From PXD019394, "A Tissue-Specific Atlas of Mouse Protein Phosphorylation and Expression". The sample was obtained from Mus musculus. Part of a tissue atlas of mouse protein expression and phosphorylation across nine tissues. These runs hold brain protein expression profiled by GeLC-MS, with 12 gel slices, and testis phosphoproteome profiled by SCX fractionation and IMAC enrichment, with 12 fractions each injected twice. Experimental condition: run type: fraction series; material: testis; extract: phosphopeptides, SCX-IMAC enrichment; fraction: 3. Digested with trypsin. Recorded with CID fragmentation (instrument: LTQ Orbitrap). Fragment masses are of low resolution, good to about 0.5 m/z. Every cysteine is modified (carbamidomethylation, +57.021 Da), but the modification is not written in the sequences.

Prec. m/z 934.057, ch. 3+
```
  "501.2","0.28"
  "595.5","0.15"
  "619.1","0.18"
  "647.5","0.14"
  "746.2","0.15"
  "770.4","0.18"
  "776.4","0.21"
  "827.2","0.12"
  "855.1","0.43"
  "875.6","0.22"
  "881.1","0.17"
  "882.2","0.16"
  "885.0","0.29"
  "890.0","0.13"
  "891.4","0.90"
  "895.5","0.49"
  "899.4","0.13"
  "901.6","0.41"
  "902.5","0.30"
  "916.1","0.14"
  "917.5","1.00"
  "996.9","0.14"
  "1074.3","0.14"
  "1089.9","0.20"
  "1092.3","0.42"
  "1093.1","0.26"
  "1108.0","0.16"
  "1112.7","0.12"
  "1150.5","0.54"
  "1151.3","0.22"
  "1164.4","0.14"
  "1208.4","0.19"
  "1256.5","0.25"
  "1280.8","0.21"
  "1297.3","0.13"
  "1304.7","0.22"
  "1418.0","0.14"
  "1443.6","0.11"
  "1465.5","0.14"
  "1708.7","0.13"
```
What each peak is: y9 (1092.3), y21 2+ (1150.5), b6 (501.2), b18 (1708.7), b18 2+ (855.1), y9-H2O (1074.3), b17-H3PO4 2+ (770.4), b16-H2O 2+ or y13-H2O 2+ (746.2), precursor-H3PO4 3+ (901.6), y9 isotope (1093.1)
Top candidate: EAGGSVPGGS(ph)PEDAAFQAPLAQESCCK
Probability: 60%
Precursor neutral mass: 2799.149 Da